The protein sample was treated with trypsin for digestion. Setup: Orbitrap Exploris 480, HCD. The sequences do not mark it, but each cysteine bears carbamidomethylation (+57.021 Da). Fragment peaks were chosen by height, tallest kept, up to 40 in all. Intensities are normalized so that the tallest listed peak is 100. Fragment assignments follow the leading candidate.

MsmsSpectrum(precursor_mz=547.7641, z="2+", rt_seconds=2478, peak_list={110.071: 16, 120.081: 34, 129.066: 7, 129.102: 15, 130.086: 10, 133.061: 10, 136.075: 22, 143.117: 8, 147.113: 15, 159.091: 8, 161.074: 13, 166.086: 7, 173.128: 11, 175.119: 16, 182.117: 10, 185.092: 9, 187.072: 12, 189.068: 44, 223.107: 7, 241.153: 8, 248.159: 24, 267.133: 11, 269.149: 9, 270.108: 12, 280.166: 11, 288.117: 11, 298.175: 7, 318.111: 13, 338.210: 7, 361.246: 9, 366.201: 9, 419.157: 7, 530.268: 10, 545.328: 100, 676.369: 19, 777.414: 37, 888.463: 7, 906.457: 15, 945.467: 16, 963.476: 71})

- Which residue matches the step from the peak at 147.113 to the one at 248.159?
  The difference is 101.046, which corresponds to threonine (T), residue mass 101.048.

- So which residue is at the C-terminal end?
  K, lysine.

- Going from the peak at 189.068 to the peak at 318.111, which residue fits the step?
  The residue mass of glutamate (E) is 129.043, which matches the gap of 129.043.

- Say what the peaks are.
  y1 +K 147.113; y2 +T 248.159; y3 +I 361.246; y5 +PS 545.328; y6 +M 676.369; y7 +T 777.414; y8 +E 906.457; y9 +G 963.476; b2 +MG 189.068; b3 +E 318.111; b4 +T 419.157; y1-H2O 129.102; y1-NH3 130.086; y9-H2O 945.467; a2 161.074; int. PS 185.092; int. GE 187.072; int. GET-H2O 270.108; int. PSI-H2O 280.166; int. GET 288.117; int. PSI 298.175

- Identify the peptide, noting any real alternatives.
  MGETMPSITK 0.99

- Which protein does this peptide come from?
  Methylmalonate-semialdehyde/malonate-semialdehyde dehydrogenase [acylating], mitochondrial (ALDH6A1, Q02252), residues 156 to 165.

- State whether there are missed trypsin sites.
  No missed sites.

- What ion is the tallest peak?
  The m/z 545.328 peak is y5, meaning the last 5 residues (PSITK), charge 1+.